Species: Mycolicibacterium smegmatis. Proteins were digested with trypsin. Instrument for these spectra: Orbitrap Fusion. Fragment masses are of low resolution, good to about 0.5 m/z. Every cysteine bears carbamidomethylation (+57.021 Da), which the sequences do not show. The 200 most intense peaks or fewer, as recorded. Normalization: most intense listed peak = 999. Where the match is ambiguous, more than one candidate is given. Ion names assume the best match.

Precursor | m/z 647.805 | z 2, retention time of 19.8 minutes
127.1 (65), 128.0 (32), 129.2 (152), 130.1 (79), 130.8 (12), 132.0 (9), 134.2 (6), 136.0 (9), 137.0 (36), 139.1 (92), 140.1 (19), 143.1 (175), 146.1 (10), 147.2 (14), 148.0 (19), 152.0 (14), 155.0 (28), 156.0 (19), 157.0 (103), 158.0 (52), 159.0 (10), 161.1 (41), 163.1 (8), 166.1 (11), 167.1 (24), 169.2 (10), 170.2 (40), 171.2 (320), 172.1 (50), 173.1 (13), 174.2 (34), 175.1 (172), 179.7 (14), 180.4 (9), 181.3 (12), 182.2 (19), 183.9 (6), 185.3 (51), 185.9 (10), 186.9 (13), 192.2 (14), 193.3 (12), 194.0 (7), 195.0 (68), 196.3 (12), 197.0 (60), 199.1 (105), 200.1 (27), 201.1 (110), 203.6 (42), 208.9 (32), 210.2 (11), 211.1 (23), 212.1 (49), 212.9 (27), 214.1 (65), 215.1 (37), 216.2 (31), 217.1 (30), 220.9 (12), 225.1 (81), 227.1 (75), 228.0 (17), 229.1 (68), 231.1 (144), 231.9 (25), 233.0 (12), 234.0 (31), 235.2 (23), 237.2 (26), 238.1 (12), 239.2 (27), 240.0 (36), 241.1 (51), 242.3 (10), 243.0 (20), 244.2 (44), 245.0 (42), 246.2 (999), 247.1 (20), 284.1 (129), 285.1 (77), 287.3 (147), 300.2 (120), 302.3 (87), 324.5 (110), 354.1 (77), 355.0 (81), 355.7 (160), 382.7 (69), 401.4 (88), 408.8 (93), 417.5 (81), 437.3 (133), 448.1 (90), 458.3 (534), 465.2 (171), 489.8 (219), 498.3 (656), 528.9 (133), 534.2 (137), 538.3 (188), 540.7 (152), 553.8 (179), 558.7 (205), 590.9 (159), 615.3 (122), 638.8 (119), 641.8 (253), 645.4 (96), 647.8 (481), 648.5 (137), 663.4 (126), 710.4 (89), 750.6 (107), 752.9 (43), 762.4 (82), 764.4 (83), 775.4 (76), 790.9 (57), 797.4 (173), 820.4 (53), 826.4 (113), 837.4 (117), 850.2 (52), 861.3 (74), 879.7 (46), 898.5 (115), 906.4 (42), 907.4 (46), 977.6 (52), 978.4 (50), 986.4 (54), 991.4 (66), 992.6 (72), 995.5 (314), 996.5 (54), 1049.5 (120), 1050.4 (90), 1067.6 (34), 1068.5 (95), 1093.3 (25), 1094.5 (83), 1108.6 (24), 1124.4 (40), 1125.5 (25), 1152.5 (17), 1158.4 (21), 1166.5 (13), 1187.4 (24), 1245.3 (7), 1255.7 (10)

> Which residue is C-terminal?
R (arginine).

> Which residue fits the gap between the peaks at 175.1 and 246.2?
Between the peaks lies a gap of 71.1, matching alanine (A), for which the residue mass is 71.0.

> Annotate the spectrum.
175.1 is y1 +R; 246.2 is y2 +A; 458.3 is y4 +PD; 710.4 is y6 +HD; 355.7 is y6++; 797.4 is y7 +S; 898.5 is y8 +T; 995.5 is y9 +P; 171.2 is b2 +VA; 300.2 is b3 +E; 498.3 is b5 +PT; 837.4 is b8 +SHD; 1049.5 is b10 +PD; 977.6 is y9-H2O; 143.1 is a2; 638.8 is precursor-H2O++; 996.5 is y9 13C; 1050.4 is b10 13C

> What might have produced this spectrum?
1. VAEPTSHDPDAR 0.99

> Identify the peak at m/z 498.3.
Peak m/z 498.3 -> b5: the first 5 residues (VAEPT), charge 1+.